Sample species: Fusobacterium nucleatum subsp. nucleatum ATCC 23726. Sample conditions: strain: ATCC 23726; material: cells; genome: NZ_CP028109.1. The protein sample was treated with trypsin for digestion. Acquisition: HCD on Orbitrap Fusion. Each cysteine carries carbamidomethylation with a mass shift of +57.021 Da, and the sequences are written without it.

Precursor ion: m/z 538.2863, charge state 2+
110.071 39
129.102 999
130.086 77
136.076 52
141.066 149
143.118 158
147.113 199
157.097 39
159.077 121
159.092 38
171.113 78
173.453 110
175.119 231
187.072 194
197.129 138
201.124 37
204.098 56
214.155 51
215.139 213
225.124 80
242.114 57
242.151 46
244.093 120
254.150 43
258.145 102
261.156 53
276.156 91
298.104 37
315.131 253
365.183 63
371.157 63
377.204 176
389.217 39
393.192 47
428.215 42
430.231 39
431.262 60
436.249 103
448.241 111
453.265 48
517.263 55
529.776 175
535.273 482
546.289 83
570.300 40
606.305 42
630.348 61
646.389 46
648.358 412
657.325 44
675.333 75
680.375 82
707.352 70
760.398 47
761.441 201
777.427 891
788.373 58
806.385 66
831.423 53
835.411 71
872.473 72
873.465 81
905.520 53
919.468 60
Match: ADQLISATEK 0.99
PTMs: none; Calculated mass: 1074.5557 Da; Intensity explained: 50%; Bond coverage: 8 of 9; Protein's organism: Fusobacterium nucleatum; Precursor neutral mass: 1074.558 Da; Order taken from the database: A1-D2
Peaks accounted for:
* 129.102 = y1-H2O+
* 130.086 = y1-NH3+
* 147.113 = y1+
* 159.077 = a2+
* 187.072 = b2+
* 258.145 = y2-H2O+
* 276.156 = y2+
* 298.104 = b3-NH3+
* 315.131 = b3+
* 377.204 = y3+
* 428.215 = b4+
* 430.231 = y4-H2O+
* 436.249 = y8-H2O++
* 448.241 = y4+
* 517.263 = y5-H2O+
* 529.776 = precursor-NH3++
* 535.273 = y5+
* 630.348 = y6-H2O+
* 648.358 = y6+
* 761.441 = y7+
* 872.473 = y8-NH3+
Likely also present: EIQTNVSMR [z=2] - y1+ 175.119, y3+ 393.192, y5+ 606.305, y6+ 707.352, y7+ 835.411